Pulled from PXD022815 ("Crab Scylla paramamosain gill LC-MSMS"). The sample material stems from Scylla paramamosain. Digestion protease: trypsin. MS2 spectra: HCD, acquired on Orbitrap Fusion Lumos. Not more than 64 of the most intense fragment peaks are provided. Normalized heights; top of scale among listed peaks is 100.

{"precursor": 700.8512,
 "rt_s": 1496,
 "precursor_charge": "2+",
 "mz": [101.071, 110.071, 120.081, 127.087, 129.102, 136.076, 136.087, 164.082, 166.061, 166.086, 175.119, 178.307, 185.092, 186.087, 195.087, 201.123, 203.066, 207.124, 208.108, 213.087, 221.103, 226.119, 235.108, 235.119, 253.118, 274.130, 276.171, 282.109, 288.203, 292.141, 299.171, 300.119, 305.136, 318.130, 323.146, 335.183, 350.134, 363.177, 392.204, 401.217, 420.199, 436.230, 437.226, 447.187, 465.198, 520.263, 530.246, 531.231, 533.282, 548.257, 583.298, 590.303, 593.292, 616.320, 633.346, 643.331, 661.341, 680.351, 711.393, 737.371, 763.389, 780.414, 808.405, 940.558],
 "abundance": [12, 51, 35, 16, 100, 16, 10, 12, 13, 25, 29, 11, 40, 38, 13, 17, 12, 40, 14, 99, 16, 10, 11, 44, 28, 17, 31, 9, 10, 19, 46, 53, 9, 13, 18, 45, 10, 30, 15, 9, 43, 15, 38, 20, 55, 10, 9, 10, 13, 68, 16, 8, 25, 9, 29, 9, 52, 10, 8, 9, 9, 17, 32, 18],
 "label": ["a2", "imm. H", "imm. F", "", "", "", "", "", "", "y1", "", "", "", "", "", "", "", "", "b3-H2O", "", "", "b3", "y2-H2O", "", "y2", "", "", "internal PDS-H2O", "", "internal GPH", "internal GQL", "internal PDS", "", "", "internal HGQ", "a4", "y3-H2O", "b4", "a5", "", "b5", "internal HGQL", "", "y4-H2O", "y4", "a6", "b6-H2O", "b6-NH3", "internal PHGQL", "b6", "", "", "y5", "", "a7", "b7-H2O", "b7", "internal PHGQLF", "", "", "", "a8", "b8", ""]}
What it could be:
#1 AGPHGQLFKPDSF: high, 99%
Chemical formula: C65H93N17O18
Bond coverage: 9 of 12
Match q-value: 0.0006
Neutral mass: 1399.688 Da
Cleavage: one end was not made by the enzyme
Order not fixed by the main ion series: A1-P3, P10-D11